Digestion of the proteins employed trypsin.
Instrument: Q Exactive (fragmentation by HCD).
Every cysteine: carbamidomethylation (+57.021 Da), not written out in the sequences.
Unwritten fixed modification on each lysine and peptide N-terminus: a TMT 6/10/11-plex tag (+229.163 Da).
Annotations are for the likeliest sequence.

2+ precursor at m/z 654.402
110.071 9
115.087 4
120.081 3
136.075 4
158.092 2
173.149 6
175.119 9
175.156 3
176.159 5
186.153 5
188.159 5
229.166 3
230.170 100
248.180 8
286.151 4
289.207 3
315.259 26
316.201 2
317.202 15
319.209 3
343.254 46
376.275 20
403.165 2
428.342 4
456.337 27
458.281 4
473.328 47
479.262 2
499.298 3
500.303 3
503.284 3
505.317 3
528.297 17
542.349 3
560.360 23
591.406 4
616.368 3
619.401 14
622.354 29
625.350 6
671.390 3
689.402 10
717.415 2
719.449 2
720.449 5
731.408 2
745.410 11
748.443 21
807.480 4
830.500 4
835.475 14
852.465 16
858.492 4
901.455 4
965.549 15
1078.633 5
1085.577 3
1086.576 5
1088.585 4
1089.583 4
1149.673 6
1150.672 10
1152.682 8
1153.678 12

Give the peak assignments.
mz,ion
136.08,imm. Y
230.17,whole tag
315.26,a1
343.25,b1
376.28,y1
428.34,a2
456.34,b2
473.33,y2
542.35,y3-H2O
560.36,y3
591.41,a3
619.40,b3
671.39,y4-H2O
689.40,y4
720.45,a4
748.44,b4
807.48,a5
835.48,b5
852.47,y5
965.55,y6

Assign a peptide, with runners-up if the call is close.
LLYESPK
Estimated confidence: high
Runners-up: none in contention

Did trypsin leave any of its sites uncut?
No, none.